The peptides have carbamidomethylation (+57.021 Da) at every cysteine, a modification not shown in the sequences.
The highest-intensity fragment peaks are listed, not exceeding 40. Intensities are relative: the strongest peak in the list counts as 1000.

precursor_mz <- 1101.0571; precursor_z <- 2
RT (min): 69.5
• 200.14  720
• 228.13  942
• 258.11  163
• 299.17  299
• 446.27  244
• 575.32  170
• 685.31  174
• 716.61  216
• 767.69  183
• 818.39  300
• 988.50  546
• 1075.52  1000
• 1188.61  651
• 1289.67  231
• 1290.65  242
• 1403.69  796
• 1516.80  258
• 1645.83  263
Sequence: NLAQEELNTLSGINEENKGK, probability 99%
Chemical formula: C91H153N27O36
Calculated monoisotopic mass: 2200.0972 Da
Precursor mass error: +1.1 ppm
Matched intensity: 91%
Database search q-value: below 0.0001
Observed mass: 2200.100 Da
Labelled peaks:
mz,ion
446.27,y4+
575.32,y5+
818.39,y7+
988.50,y9+
1075.52,y10+
1188.61,y11+
1289.67,y12+
1403.69,y13+
1516.80,y14+
1645.83,y15+
228.13,b2+
299.17,b3+
685.31,b6+
200.14,a2+
258.11,internal QE

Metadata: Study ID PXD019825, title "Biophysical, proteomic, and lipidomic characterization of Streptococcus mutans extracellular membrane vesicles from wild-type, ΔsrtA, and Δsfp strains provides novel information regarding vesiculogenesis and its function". Sample organism: Streptococcus mutans serotype C. Conditions of this sample: material: cytoplasmic membrane; medium: Terleckyj defined medium; genotype: srtA deletion. Protease: trypsin. The instrument in this experiment was Q Exactive HF.